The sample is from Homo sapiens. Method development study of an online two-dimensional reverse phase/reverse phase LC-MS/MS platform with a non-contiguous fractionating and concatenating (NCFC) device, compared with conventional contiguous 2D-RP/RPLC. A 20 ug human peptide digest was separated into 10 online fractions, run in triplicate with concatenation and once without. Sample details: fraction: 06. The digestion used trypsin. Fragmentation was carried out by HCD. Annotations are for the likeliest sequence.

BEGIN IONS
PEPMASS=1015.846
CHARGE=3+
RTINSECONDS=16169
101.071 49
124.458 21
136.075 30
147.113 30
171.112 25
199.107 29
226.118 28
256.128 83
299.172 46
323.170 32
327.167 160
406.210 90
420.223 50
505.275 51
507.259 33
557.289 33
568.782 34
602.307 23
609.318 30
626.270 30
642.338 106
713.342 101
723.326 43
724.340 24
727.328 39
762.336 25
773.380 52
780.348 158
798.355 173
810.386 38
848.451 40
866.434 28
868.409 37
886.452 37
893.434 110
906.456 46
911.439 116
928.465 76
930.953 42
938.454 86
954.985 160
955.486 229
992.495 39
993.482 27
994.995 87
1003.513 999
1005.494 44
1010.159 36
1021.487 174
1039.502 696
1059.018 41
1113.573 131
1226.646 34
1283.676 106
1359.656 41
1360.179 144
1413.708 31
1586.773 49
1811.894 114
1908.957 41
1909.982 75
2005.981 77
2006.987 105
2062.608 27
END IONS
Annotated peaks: 147.113 -> y1 +K, 406.210 -> y3 +MQ, 505.275 -> y4 +V, 642.338 -> y5 +H, 773.380 -> y6 +M, 886.452 -> y7 +L, 1113.573 -> y10 +VGA, 557.289 -> y10^2+, 1283.676 -> y12 +GL, 1586.773 -> y15 +SSE, 1811.894 -> y17 +PQ, 906.456 -> y17^2+, 1908.957 -> y18 +P, 954.985 -> y18^2+, 2005.981 -> y19 +P, 1003.513 -> y19^2+, 199.107 -> b2 +TP, 256.128 -> b3 +G, 327.167 -> b4 +A, 727.328 -> b8, 798.355 -> b9 +A, 911.439 -> b10 +L, 1039.502 -> b11 +Q, 994.995 -> y19-NH3^2+, 1059.018 -> y20-NH3^2+, 780.348 -> b9-H2O, 893.434 -> b10-H2O, 1021.487 -> b11-H2O, 171.112 -> a2, 299.172 -> a4, 226.118 -> internal QP, 323.170 -> internal QPP, 420.223 -> internal QPPP, 101.071 -> Q immonium, 955.486 -> y18^2+ isotope, 2006.987 -> y19 isotope
Putative IDs:
  TPGAPESSALQPPPQSSEGLVGALMHVMQK at M+1 | 0.90
Elemental formula: C131H214N36O43S2
Theoretical neutral mass: 3043.5107 Da
Share of listed intensity explained: 79%
Bonds covered: 18 of 29
From protein: Actin nucleation-promoting factor WAS (WAS, P42768)
Protein's organism: Homo sapiens
Stretches of unproven order: T1-P2, P5-S8, P14-Q15, S16-E18, G19-L20, V21-A23, M28-Q29